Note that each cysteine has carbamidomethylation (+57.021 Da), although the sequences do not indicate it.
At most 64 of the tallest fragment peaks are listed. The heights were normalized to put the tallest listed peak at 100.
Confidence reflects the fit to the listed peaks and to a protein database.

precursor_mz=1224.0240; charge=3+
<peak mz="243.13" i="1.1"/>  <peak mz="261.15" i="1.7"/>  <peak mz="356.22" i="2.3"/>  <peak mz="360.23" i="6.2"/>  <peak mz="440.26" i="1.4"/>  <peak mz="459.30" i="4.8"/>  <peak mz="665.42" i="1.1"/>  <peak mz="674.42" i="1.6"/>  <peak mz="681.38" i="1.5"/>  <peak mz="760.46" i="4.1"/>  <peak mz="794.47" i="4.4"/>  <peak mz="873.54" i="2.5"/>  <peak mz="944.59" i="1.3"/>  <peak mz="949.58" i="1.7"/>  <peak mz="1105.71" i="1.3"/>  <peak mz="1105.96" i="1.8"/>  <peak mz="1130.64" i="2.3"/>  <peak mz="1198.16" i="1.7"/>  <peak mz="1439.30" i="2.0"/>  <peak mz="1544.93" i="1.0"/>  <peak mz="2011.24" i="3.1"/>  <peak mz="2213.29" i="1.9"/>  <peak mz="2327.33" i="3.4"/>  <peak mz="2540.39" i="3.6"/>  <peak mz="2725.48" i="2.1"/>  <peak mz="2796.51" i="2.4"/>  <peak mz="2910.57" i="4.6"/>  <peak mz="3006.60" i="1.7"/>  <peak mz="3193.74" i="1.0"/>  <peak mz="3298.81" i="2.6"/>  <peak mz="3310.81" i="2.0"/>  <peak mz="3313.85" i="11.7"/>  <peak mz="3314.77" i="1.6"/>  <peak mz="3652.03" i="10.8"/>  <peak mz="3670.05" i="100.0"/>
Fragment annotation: y(2) 261.15, y(3) 360.23, y(4) 459.30, y(7) 760.46, y(8) 873.54, y(9) 944.59, y(11) 1130.64, b(3) 356.22, b(6) 665.42, b(7) 794.47, b(18)++ 949.58, b(19) 2011.24, b(24) 2540.39, b(28) 2910.57, b(32) 3310.81, b(31)-H2O 3193.74, prec 3670.05
Proposed peptide: ELLPVLEPVAQSGKPLLIIAEDVDGEALSTLVVNK
Estimated probability: 0.90
Modified residues: none
Chemical formula: C166H281N39O53
Backbone bonds with an ion: 12 of 34
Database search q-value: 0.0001
Source protein: Chaperonin GroEL (groEL, A5FIV1)
Position in protein: 232-266
Organism: Flavobacterium johnsoniae
Neutral mass: 3669.050 Da
Order not fixed by the main ion series: E1-L3, P4-L6, P8-I18, A20-D24, G25-E26, S29-L31, N34-K35

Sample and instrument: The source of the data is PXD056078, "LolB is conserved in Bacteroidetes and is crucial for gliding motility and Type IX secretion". organism=Flavobacterium johnsoniae. Protein cleavage by trypsin. These spectra were measured on timsTOF Pro.